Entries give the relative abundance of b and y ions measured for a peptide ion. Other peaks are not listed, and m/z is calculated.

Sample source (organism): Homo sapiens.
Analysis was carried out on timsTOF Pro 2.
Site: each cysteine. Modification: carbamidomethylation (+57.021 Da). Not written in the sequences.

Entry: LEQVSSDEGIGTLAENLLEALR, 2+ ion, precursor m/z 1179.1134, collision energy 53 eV
  mz:359.240 | relInt:96 | assignment:y3
  mz:371.193 | relInt:100 | assignment:b3
  mz:470.261 | relInt:50 | assignment:b4
  mz:488.283 | relInt:46 | assignment:y4
  mz:557.293 | relInt:71 | assignment:b5
  mz:601.367 | relInt:56 | assignment:y5
  mz:759.352 | relInt:64 | assignment:b7
  mz:828.494 | relInt:60 | assignment:y7
  mz:888.395 | relInt:70 | assignment:b8
  mz:945.416 | relInt:49 | assignment:b9
  mz:957.536 | relInt:55 | assignment:y8
  mz:1028.573 | relInt:76 | assignment:y9
  mz:1058.500 | relInt:7 | assignment:b10
  mz:1115.521 | relInt:28 | assignment:b11
  mz:1141.658 | relInt:15 | assignment:y10
  mz:1242.705 | relInt:16 | assignment:y11
  mz:1299.727 | relInt:64 | assignment:y12
  mz:1329.653 | relInt:59 | assignment:b13

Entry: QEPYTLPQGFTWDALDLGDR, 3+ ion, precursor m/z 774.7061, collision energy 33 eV
  mz:460.251 | relInt:34 | assignment:y4
  mz:518.225 | relInt:30 | assignment:b4
  mz:530.757 | relInt:100 | assignment:y9²⁺
  mz:575.278 | relInt:45 | assignment:y5
  mz:619.272 | relInt:42 | assignment:b5
  mz:654.815 | relInt:39 | assignment:y11²⁺
  mz:688.362 | relInt:26 | assignment:y6
  mz:732.356 | relInt:45 | assignment:b6
  mz:747.355 | relInt:65 | assignment:y13²⁺
  mz:759.400 | relInt:35 | assignment:y7
  mz:795.881 | relInt:58 | assignment:y14²⁺
  mz:829.409 | relInt:27 | assignment:b7
  mz:852.423 | relInt:46 | assignment:y15²⁺
  mz:874.427 | relInt:28 | assignment:y8
  mz:957.468 | relInt:56 | assignment:b8
  mz:1014.489 | relInt:40 | assignment:b9
  mz:1060.506 | relInt:23 | assignment:y9
  mz:1161.553 | relInt:18 | assignment:y10
  mz:1161.557 | relInt:23 | assignment:b10

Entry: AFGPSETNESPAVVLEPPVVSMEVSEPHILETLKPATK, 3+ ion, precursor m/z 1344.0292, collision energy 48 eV
  mz:416.250 | relInt:75 | assignment:y4
  mz:738.925 | relInt:100 | assignment:y13²⁺
  mz:758.477 | relInt:33 | assignment:y7
  mz:782.441 | relInt:48 | assignment:y14²⁺
  mz:804.352 | relInt:63 | assignment:b8
  mz:933.395 | relInt:55 | assignment:b9
  mz:1005.532 | relInt:67 | assignment:y18²⁺
  mz:1020.427 | relInt:39 | assignment:b10
  mz:1188.517 | relInt:30 | assignment:b12
  mz:1201.654 | relInt:100 | assignment:y22²⁺
  mz:1287.585 | relInt:59 | assignment:b13
  mz:1347.799 | relInt:16 | assignment:y12
  mz:1372.251 | relInt:90 | assignment:y25²⁺
  mz:1386.654 | relInt:48 | assignment:b14
  mz:1421.785 | relInt:53 | assignment:y26²⁺
  mz:1505.830 | relInt:44 | assignment:y28²⁺

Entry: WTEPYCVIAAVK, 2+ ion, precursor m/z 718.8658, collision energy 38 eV
  mz:288.134 | relInt:65 | assignment:b2
  mz:317.218 | relInt:77 | assignment:y3
  mz:388.255 | relInt:86 | assignment:y4
  mz:501.340 | relInt:100 | assignment:y5
  mz:600.408 | relInt:96 | assignment:y6
  mz:760.439 | relInt:70 | assignment:y7
  mz:923.502 | relInt:54 | assignment:y8
  mz:936.392 | relInt:46 | assignment:b7
  mz:1020.555 | relInt:99 | assignment:y9
  mz:1149.597 | relInt:56 | assignment:y10